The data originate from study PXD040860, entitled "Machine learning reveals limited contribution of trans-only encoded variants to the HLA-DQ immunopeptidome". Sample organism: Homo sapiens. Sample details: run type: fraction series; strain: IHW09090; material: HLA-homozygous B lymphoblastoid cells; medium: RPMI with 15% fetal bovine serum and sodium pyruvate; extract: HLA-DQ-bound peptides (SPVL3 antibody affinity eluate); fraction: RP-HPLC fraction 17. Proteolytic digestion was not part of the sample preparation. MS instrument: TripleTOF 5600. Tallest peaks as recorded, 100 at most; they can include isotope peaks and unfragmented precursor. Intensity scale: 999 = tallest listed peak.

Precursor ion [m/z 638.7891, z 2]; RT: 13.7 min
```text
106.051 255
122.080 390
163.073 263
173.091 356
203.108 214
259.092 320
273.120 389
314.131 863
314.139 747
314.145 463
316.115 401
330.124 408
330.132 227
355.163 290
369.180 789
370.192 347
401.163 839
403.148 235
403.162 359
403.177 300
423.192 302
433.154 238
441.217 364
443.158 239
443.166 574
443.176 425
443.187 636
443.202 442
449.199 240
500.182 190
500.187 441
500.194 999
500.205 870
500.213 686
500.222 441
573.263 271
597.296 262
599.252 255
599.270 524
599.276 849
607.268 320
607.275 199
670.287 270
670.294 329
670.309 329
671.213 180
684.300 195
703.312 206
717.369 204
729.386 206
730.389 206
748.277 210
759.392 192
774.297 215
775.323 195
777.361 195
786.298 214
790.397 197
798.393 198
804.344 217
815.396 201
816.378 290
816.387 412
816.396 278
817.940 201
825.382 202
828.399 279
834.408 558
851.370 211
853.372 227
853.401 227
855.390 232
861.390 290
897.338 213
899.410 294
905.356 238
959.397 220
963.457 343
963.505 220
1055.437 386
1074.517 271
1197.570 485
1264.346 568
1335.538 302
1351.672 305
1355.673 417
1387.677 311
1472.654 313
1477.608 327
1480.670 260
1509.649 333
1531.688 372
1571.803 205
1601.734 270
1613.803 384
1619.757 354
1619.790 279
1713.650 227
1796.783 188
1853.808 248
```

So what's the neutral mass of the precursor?
1275.564 Da, found by subtracting 1.00728 from the m/z and multiplying the difference by 2.

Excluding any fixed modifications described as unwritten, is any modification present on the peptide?
Yes, the peptide is modified: acetylation on the N-terminus.

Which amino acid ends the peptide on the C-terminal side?
The residue is serine (S).

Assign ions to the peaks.
- 106.051: y1
- 163.073: y2
- 273.120: y4-H2O
- 314.131: b3
- 443.176: b4
- 449.199: y6
- 500.194: b5
- 599.270: b6
- 607.268: y8
- 670.309: b7
- 777.361: y10
- 816.387: y11-H2O
- 834.408: y11
- 899.410: b10
- 963.457: y12

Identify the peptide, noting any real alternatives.
[Acetyl]-AAEEGVASAASAGGS (confidence 0.99)

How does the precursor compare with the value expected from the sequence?
Error +4.5 ppm vs. calculated m/z 638.7862.

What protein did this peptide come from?
Spatacsin (SPG11, Q96JI7), residues 2 to 16.